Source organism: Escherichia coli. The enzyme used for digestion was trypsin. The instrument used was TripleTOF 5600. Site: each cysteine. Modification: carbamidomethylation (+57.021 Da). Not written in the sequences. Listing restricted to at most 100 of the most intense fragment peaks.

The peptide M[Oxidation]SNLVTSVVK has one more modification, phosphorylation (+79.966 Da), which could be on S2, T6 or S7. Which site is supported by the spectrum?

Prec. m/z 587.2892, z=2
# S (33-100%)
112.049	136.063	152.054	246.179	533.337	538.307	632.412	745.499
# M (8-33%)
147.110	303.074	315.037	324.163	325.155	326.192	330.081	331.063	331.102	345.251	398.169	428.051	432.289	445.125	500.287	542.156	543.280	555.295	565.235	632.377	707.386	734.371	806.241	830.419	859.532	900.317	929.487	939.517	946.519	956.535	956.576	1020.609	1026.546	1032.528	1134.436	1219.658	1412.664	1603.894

Looking at y5 at 533.337, y6 at 632.412 and y7 at 745.499, the match is with S2, not with T6. There is a fit between y5 at 533.337, y6 at 632.412 and y7 at 745.499 and S2, and none between y5 at 533.337, y6 at 632.412 and y7 at 745.499 and S7. The modified site is S2, giving M[Oxidation]S[Phospho]NLVTSVVK.

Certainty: very high, 99%
Peak identities: 246.179 is y2; 315.037 is b2; 331.102 is b3-H3PO4; 345.251 is y3; 432.289 is y4; 533.337 is y5; 538.307 is precursor-H3PO4++; 632.412 is y6; 745.499 is y7; 830.419 is b8-H3PO4; 859.532 is y8; 929.487 is b9-H3PO4; 1026.546 is y9